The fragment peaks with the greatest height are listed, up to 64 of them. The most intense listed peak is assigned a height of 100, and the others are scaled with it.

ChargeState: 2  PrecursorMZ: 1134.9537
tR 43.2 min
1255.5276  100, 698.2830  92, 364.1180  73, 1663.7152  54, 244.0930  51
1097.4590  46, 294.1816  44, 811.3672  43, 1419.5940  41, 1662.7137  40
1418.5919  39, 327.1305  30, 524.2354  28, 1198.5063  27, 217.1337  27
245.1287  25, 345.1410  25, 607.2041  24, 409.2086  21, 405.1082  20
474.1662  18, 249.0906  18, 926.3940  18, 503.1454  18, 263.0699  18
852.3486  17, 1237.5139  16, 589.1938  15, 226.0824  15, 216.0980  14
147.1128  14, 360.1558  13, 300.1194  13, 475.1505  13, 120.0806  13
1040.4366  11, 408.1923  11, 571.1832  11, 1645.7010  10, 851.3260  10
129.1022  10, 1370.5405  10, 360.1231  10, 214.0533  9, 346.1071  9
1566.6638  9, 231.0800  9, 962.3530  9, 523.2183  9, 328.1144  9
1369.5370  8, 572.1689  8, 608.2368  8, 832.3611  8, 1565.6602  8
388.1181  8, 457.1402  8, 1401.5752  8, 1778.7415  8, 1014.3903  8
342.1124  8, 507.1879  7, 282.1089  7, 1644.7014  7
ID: NETM[Oxidation]DPFYGTGNDIC[Propionamide]DDFK
Confidence: probable, 90%
Other possibilities: none found
Calculated monoisotopic mass: 2267.8987 Da | Bond coverage: 16 of 18 | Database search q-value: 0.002
Fragment assignments: 1255.5276: y11 | 698.2830: y5 | 364.1180: int. TM[Oxidation]D | 1663.7152: y14 isotope | 244.0930: b2 | 1097.4590: y9 | 294.1816: y2 | 811.3672: y6 | 1419.5940: y12 isotope | 1662.7137: y14 | 1418.5919: y12 | 327.1305: b3-H2O | 524.2354: y4 | 1198.5063: y10 | 217.1337: int. PF-CO | 245.1287: int. PF | 345.1410: b3 | 607.2041: b5 | 409.2086: y3 | 405.1082: int. C[Propionamide]DD | 474.1662: b4-H2O | 249.0906: int. TM[Oxidation] | 926.3940: y7 | 263.0699: int. M[Oxidation]D | 1237.5139: y11-H2O | 589.1938: b5-H2O | 226.0824: b2-H2O | 216.0980: a2 | 147.1128: y1 | 360.1558: int. DPF | 475.1505: b4-NH3 | 120.0806: imm. F | 1040.4366: y8 | 408.1923: int. PFY | 1645.7010: y14-NH3 | 851.3260: b7 | 129.1022: y1-H2O | 360.1231: int. M[Oxidation]DP | 346.1071: int. TM[Oxidation]D-H2O | 1566.6638: y13 isotope | 231.0800: int. TM[Oxidation]-H2O | 523.2183: int. DPFY | 328.1144: b3-NH3 | 1565.6602: y13 | 1401.5752: y12-NH3 | 1014.3903: b8 | 507.1879: int. M[Oxidation]DPF | 1644.7014: y14-H2O

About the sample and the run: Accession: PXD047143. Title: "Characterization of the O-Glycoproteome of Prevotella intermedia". The sample originates from Prevotella intermedia ATCC 25611 = DSM 20706. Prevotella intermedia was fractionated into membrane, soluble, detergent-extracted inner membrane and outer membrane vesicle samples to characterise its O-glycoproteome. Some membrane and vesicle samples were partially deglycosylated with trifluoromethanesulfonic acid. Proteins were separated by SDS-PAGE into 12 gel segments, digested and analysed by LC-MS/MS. Recorded for this sample: strain: ATCC 25611. Cleavage enzyme: trypsin. Spectra from Orbitrap Fusion Lumos.